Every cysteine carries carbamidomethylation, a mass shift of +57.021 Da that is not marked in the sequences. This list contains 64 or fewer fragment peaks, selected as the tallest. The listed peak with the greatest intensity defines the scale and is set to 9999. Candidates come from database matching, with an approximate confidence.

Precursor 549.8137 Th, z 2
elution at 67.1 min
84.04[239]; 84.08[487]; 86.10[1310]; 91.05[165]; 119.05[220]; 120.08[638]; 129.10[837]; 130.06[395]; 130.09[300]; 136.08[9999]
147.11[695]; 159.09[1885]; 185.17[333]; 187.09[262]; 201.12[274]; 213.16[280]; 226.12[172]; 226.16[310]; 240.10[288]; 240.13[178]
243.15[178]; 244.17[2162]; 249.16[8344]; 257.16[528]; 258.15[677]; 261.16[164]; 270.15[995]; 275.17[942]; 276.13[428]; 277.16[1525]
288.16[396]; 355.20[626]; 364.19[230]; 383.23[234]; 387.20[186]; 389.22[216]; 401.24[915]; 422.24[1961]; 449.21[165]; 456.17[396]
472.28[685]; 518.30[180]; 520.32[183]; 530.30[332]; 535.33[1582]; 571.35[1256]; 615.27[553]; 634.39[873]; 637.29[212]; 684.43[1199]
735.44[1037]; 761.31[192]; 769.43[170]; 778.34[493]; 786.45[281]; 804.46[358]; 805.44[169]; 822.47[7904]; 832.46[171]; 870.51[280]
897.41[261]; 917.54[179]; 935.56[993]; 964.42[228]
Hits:
- YLSTVLFQK (confident)
Calculated monoisotopic mass: 1097.6121 Da
Mass error: +0.7 ppm
Explained intensity: 76%
Bonds covered: 8 of 8
Protein match: Cysteine synthase (KIW84_073094, A0A9D4VMZ2)
Protein positions: 365-373
Species: Pisum sativum
Measured neutral mass: 1097.613 Da
Order not fixed by the main ion series: none
Matched peaks:
- y1, 147.11
- y2, 275.17
- y3, 422.24
- y4, 535.33
- y5, 634.39
- y6, 735.44
- y7, 822.47
- y8, 935.56
- b2, 277.16
- b3, 364.19
- y1-H2O, 129.10
- y1-NH3, 130.09
- y2-H2O, 257.16
- y2-NH3, 258.15
- y4-NH3, 518.30
- y7-H2O, 804.46
- y7-NH3, 805.44
- y8-H2O, 917.54
- a2, 249.16
- int. VL-CO, 185.17
- int. LS, 201.12
- int. VL, 213.16
- int. LF, 261.16
- int. STV-H2O, 270.15
- int. FQ, 276.13
- int. STV, 288.16
- int. LFQ, 389.22
- int. LSTV, 401.24
- imm. Q-NH3, 84.04
- imm. K-NH3, 84.08
- imm. L/I, 86.10
- imm. F, 120.08
- imm. Y, 136.08
Likely co-fragmented peptide: NKEQDYWLVVEPK, charge 3, m/z 549.95; its peaks: b2 243.15, y2 244.17, y4 472.28, y5 571.35, b5 615.27, y6 684.43, b6 778.34, y7 870.51, b7 964.42

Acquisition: The sample comes from Lathyrus oleraceus. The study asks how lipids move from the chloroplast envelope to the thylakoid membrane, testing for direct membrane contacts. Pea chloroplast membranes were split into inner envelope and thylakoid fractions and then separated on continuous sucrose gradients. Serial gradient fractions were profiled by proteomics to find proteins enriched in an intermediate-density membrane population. Sample conditions: material: chloroplast membrane fraction; extract: sucrose gradient membrane fraction, in-gel tryptic digest. The protease here was trypsin. Instrument used: Orbitrap Eclipse.